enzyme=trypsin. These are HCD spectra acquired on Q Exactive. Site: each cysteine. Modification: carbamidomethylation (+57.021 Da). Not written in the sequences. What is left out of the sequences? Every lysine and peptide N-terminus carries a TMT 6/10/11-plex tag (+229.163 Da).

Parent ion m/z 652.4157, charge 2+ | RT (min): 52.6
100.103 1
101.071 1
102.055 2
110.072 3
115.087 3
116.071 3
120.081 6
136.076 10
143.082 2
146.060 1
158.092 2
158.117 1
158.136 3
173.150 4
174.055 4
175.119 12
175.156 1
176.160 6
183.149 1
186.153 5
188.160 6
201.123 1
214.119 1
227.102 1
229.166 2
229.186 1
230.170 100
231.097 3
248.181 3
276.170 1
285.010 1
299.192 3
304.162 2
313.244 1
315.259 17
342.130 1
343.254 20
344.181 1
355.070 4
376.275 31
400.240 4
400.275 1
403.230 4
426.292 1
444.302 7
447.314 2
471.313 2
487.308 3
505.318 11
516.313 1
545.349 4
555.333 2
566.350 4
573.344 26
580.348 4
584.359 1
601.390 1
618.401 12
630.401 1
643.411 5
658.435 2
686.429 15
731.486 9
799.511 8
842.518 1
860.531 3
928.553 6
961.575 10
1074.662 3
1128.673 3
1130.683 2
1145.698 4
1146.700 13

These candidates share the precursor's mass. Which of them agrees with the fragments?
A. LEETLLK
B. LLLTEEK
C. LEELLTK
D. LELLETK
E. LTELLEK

Choose E, LTELLEK. Count the b and y ions that match: 4 for A, 6 for B, 4 for C, 4 for D and 12 for E.

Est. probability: 0.99
Annotation: 102.055 [immonium E], 230.170 [tag ion], 231.097 [int. TE], 315.259 [a1], 343.254 [b1], 344.181 [int. TEL], 376.275 [y1], 426.292 [b2-H2O], 444.302 [b2], 487.308 [y2-H2O], 505.318 [y2], 545.349 [a3], 555.333 [b3-H2O], 573.344 [b3], 618.401 [y3], 643.411 [precursor-H2O(2+)], 658.435 [a4], 686.429 [b4], 731.486 [y4], 799.511 [b5], 842.518 [y5-H2O], 860.531 [y5], 928.553 [b6], 961.575 [y6]